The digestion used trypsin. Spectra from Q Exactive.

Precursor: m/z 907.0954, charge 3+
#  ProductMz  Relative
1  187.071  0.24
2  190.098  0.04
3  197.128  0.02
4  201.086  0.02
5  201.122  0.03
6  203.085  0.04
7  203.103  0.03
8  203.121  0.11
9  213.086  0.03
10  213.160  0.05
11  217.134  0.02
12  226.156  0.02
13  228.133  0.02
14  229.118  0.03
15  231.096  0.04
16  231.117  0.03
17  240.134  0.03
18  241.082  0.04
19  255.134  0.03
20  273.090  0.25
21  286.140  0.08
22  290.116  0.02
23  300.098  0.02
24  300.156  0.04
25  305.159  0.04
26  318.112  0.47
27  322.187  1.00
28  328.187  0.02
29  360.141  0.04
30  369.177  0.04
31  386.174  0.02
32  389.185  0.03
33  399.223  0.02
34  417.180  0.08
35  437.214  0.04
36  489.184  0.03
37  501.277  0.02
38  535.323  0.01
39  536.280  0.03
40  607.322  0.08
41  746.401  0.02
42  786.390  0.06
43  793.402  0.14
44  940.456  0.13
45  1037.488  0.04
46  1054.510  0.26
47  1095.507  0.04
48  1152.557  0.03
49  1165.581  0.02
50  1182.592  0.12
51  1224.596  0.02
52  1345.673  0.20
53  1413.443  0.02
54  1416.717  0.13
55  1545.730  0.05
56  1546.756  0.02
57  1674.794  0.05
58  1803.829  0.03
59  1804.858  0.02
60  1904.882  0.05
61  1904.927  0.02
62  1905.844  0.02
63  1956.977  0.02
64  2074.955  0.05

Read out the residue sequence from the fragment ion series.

For the precursor at m/z 907.0954 in charge state 3+, the neutral mass is 2718.264 Da.

Reading the y ions from the C-terminus, with water plus a proton (19.018) as the start:
y2 322.187: +303.169 = possibly F + R
y3 437.214: +115.027 = D
y4 536.280: +99.066 = V
y5 607.322: +71.042 = A
y6 793.402: +186.080 = W
y7 940.456: +147.054 = F
y8 1054.510: +114.054 = N
y9 1182.592: +128.082 = K
y10 1345.673: +163.081 = Y
y11 1416.717: +71.044 = A
y13 1674.794: +258.077 = tentatively E + E
y14 1803.829: +129.035 = E
y15 1904.882: +101.053 = T
From the final y ion to the full peptide (MH+): 814.39 = residues not identified by this step

b-ion ladder, read starting at the N-terminus, from a single proton (1.007):
b? 187.071: +186.064 = possibly W, or A + D, or E + G
b? 318.112: +131.041 = M
b? 417.180: +99.068 = V

From b 417.180, y 1904.882 and the neutral mass: 398.22 = residues not identified by this step

Sequence with mass gaps: {186.064}MV{398.22}TE{258.077}AYKNFWAVD{303.169}.

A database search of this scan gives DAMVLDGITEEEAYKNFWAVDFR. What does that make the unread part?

DA weighs 186.064, for the gap of 186.064.
LDGI weighs 398.217, for the gap of 398.22.
EE weighs 258.085, for the gap of 258.077.
FR weighs 303.170, for the gap of 303.169.
The peptide's calculated mass is 2718.264 Da.

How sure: 99%
Matched peaks:
322.187	y2+
437.214	y3+
536.280	y4+
607.322	y5+
793.402	y6+
940.456	y7+
1054.510	y8+
1182.592	y9+
1345.673	y10+
1416.717	y11+
1545.730	y12+
1674.794	y13+
1803.829	y14+
1904.882	y15+
2074.955	y17+
1095.507	y18++
187.071	b2+
318.112	b3+
417.180	b4+
305.159	y2-NH3+
1037.488	y8-NH3+
1165.581	y9-NH3+
300.098	b3-H2O+
290.116	a3+
389.185	a4+
201.086	int. EA
201.122	int. LD-CO
203.085	int. AM
203.103	int. TE-CO
203.121	int. MV-CO
213.086	int. TE-H2O
213.160	int. VL
229.118	int. LD
231.096	int. TE
231.117	int. MV
286.140	int. LDG
328.187	int. VLD
360.141	int. TEE
399.223	int. LDGI
489.184	int. TEEE